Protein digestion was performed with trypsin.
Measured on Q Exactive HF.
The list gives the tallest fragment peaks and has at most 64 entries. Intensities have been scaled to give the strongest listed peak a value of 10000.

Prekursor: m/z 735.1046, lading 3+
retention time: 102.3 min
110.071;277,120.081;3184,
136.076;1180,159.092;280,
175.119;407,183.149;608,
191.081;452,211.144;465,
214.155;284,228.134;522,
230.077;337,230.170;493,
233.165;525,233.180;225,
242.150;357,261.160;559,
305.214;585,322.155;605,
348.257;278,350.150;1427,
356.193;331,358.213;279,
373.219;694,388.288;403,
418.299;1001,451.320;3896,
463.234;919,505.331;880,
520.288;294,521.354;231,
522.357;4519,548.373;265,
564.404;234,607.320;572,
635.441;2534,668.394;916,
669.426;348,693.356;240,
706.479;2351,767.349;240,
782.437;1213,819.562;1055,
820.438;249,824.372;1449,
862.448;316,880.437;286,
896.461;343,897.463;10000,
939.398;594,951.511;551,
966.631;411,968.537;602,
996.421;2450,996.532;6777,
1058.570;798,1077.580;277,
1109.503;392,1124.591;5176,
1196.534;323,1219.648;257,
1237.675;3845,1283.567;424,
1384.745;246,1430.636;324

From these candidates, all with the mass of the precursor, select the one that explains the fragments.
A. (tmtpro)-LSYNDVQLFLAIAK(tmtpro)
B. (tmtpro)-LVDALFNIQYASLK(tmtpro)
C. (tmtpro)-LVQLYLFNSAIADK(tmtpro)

Answer: A ((tmtpro)-LSYNDVQLFLAIAK(tmtpro)).

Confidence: 0.99
Fragment ions:
y1	451.320
y2	522.357
y3	635.441
y4	706.479
y5	819.562
y6	966.631
b1	418.299
b2	505.331
b3	668.394
b4	782.437
b5	897.463
b6	996.532
b7	1124.591
b8	1237.675
b9	1384.745
b5-NH3	880.437
a6	968.537
internal-QL-CO	214.155
internal-VQ	228.134
internal-ND	230.077
internal-LF-CO	233.165
internal-QL	242.150
internal-LF	261.160
F immonium	120.081
Y immonium	136.076
cleaved tag	305.214